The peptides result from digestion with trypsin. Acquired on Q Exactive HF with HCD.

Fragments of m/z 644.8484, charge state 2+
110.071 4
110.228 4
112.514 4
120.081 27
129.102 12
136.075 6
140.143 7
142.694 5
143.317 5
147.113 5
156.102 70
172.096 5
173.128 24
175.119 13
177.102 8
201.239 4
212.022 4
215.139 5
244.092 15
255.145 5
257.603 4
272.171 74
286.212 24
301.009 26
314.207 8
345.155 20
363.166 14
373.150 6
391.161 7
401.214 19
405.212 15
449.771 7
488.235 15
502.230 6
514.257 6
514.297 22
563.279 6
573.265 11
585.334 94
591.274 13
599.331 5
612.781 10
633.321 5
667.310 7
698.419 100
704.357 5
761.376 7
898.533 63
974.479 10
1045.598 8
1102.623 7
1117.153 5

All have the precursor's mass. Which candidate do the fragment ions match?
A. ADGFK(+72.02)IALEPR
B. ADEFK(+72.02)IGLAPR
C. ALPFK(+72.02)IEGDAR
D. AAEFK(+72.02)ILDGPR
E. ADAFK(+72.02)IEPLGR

A, that is, ADGFK(+72.02)IALEPR.

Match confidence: 90%
Peak identities:
immonium F: 120.081
y1: 175.119
b3: 244.092
y2-NH3: 255.145
y2: 272.171
internal K(+72.02)I-CO: 286.212
internal K(+72.02)I: 314.207
a4: 363.166
b4-H2O: 373.150
b4: 391.161
y3: 401.214
internal GFK(+72.02): 405.212
y7 2+: 449.771
y4: 514.297
a5: 563.279
b5-H2O: 573.265
y5: 585.334
b5: 591.274
y6: 698.419
b6: 704.357
y7: 898.533
y8: 1045.598
y9: 1102.623